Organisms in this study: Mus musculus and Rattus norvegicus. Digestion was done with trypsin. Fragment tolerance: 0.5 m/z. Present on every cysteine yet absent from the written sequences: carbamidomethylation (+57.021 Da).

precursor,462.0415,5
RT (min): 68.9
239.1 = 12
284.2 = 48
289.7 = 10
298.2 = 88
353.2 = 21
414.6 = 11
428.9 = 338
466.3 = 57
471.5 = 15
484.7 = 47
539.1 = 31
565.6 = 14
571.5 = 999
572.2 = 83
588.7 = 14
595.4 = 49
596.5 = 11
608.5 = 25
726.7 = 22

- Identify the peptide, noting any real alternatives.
  THNLEPYFESFINNLRRR (confident, 99%)

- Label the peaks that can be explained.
  239.1 = b2; 298.2 = b5^2; 353.2 = b3; 466.3 = b4; 484.7 = y11^3; 539.1 = y12^3; 571.5 = y13^3; 595.4 = b5; 596.5 = b5 iso1; 726.7 = y11^2

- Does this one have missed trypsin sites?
  2, namely after R16 and R17.

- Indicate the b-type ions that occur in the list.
  b2, b3, b4 and b5.

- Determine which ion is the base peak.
  m/z 571.5 is labelled y13^3, which refers to the last 13 residues (PYFESFINNLRRR), charge 3+.

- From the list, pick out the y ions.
  y11, y12 and y13.